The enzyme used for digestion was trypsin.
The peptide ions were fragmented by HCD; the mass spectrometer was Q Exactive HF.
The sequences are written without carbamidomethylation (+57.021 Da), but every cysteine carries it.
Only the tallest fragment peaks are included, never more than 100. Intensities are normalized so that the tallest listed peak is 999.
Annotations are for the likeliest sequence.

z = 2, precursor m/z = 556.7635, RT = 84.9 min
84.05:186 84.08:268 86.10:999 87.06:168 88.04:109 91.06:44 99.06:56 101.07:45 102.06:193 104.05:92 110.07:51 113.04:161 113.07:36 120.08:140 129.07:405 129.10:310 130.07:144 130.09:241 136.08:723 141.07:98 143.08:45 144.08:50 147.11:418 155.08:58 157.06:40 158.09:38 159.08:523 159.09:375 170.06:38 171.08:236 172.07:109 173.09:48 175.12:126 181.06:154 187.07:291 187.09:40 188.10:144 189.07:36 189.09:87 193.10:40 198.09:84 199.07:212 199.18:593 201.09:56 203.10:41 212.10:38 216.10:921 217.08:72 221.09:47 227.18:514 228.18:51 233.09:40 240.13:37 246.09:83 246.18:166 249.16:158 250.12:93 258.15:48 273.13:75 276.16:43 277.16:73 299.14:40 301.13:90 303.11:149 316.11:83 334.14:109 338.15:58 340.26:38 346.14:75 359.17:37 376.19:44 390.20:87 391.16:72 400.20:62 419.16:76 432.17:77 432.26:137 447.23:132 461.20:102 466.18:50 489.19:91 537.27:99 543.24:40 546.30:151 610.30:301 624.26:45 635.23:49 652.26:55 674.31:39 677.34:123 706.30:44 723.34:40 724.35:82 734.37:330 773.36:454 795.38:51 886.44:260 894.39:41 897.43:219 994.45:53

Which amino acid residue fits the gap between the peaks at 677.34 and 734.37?
gap=57.03; residue=glycine (G); residue mass=57.02

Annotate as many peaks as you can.
147.11 -> y1 +K; 246.18 -> y2 +V; 432.26 -> y3 +W; 546.30 -> y4 +N; 677.34 -> y5 +M; 734.37 -> y6 +G; 897.43 -> y7 +Y; 216.10 -> b2 +TN; 129.10 -> y1-H2O; 130.09 -> y1-NH3; 994.45 -> y8-NH3; 198.09 -> b2-H2O; 199.07 -> b2-NH3; 419.16 -> b4-NH3; 188.10 -> a2; 303.11 -> GMN internal; 400.20 -> NWV internal; 432.17 -> MNW internal; 466.18 -> NYGM internal; 489.19 -> GMNW internal; 84.08 -> imm. K-NH3; 87.06 -> imm. N; 104.05 -> imm. M; 136.08 -> imm. Y; 159.09 -> imm. W

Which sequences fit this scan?
#1 TNYGMNWVK (0.99)

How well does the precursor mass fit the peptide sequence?
The mass error is +0.3 ppm, as the calculated m/z is 556.7633.